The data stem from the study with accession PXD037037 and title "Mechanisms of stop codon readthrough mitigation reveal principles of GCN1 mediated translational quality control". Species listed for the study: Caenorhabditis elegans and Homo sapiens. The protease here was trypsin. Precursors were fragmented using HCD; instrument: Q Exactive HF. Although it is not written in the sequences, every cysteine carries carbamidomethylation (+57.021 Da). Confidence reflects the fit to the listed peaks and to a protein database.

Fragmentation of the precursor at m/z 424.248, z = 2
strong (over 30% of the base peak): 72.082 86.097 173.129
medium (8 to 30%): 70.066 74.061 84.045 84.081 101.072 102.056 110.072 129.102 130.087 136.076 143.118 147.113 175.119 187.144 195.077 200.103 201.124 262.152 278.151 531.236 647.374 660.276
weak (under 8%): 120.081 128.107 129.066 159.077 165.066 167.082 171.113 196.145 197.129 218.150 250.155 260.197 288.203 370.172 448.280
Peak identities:
mz,ion
72.082,immonium V
74.061,a(1)
84.045,immonium Q-NH3
84.081,immonium K-NH3
86.097,immonium L/I
101.072,immonium Q
129.102,y(1)-H2O
130.087,y(1)-NH3
143.118,VA-CO internal
147.113,y(1)
171.113,VA internal
173.129,a(2)
200.103,AQ internal
201.124,b(2)
260.197,y(2)
448.280,y(4)
647.374,y(6)
Possible peptides:
- TVAQSTLK (prob. 0.98)
Elemental formula: C36H66N10O13 | Monoisotopic mass: 846.4811 Da | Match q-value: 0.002 | Source protein: SURF6 homolog gldi-11 (gldi-11, Q23525) | Protein positions: 202-209 | Organism: Caenorhabditis elegans | Order not shown by the fragments: T1-V2, A3-Q4, S5-T6